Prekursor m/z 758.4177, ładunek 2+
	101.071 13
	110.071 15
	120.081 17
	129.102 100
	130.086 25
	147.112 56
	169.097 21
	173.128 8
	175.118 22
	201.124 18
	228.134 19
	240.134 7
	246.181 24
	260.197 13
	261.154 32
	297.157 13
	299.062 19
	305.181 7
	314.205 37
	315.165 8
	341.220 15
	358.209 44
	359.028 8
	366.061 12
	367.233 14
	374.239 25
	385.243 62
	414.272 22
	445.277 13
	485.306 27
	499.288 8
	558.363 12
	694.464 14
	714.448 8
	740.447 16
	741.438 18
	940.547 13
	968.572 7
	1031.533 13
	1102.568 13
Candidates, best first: none found
Precursor neutral mass: 1514.821 Da

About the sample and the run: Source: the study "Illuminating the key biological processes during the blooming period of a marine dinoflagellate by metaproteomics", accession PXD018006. Species sampled: Prorocentrum donghaiense. Digestion protease: trypsin. MS2 spectra: HCD, acquired on Q Exactive HF.